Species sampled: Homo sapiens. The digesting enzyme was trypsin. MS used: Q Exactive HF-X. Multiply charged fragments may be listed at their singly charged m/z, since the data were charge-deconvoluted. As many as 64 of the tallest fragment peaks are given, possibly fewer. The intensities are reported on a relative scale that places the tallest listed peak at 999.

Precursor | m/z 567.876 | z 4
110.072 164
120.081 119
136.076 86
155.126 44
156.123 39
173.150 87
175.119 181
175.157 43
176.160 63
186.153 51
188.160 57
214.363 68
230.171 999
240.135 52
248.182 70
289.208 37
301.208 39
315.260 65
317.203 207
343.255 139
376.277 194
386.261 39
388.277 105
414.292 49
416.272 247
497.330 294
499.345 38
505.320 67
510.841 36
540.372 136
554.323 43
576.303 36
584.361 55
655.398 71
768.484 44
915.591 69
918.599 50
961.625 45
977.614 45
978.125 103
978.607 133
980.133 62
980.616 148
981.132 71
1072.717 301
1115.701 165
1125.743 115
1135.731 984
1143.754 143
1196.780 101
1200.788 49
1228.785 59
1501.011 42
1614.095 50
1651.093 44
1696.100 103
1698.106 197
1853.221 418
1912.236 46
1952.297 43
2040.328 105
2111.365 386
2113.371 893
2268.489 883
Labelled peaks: y(1) +K[TMT6plex] (376.277), y(2) +E (505.320), y(5) +PK[TMT6plex]I (1072.717), y(6) +A (1143.754), y(7) +K[TMT6plex] (1501.011), y(8) +L (1614.095), y(11) +PAA (1853.221), y(12) +V (1952.297), b(1) +[TMT6plex]-S (317.203), b(2) +V (416.272), b(4) +PA (584.361), b(5) +A (655.398), b(6) +L (768.484), b(7) +K[TMT6plex] (1125.743), b(8) +A (1196.780), b(10) +PK[TMT6plex] (1651.093), y(11)-17(2+) (918.599), a(1) (289.208), a(2) (388.277), precursor (2268.489), internal-PAA (240.135), whole tag (230.171)
Best match: [TMT6plex]-SVPAALK[TMT6plex]APK[TMT6plex]IEK[TMT6plex]
Certainty: very strong, 99%
Modified residues: a TMT 6/10/11-plex tag on the N-terminus, a TMT 6/10/11-plex tag on K7, a TMT 6/10/11-plex tag on K10 and a TMT 6/10/11-plex tag on K13
Chemical formula: C94[13C]16H190N20[15N]4O25
Bond coverage: 10 of 12
Observed mass: 2267.475 Da